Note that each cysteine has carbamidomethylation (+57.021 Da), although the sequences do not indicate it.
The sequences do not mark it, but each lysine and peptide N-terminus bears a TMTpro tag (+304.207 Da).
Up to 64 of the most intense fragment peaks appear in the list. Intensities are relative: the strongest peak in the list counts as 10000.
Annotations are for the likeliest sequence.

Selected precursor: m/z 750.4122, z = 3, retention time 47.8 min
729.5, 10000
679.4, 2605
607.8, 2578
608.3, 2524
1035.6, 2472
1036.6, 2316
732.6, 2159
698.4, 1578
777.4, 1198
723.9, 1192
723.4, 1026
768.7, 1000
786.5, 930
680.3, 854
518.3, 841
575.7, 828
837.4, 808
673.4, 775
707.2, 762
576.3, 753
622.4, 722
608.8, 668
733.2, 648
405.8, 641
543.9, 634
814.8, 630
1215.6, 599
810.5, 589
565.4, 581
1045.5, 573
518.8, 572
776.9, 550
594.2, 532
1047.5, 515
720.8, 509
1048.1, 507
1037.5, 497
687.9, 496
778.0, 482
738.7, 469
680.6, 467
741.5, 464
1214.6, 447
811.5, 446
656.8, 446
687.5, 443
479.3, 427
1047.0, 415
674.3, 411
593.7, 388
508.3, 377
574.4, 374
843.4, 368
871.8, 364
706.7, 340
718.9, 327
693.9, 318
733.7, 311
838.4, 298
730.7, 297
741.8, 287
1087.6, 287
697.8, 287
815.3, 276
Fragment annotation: 479.3 is b(6)²⁺; 508.3 is y(2); 518.3 is y(9)²⁺; 565.4 is y(3); 574.4 is b(3); 607.8 is b(8)²⁺; 622.4 is y(4); 673.4 is b(4); 674.3 is b(4) M+1; 679.4 is y(5); 680.3 is y(5) M+1; 698.4 is b(10)-NH3²⁺ or b(10)-H2O²⁺; 777.4 is b(12)-NH3²⁺ or b(12)-H2O²⁺; 810.5 is b(5); 837.4 is y(7); 1035.6 is y(9); 1214.6 is b(8)
Plausible peptides:
- GVIVHM[Oxidation]EQPTSAGGGGK (firm)
PTMs: oxidation on M6
Elemental formula: C84[13C]14H163N23[15N]4O30S
Calculated mass: 2248.2131 Da
Mass error: +0.7 ppm
Share of listed intensity explained: 31%
Bond coverage: 10 of 16
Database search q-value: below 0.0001
Protein: Ribonuclease E (KY5_2715c, A0A291Q8D8)
Species: Streptomyces formicae

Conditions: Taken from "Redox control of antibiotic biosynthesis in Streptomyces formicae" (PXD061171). The sample is from Streptomyces formicae. Sample conditions: material: whole-cell biomass; medium: SFM agar; time: 5 days growth. Digest: trypsin. How were the spectra acquired? On Orbitrap Eclipse, using CID. The fragment scans are low resolution (about ±0.5 m/z).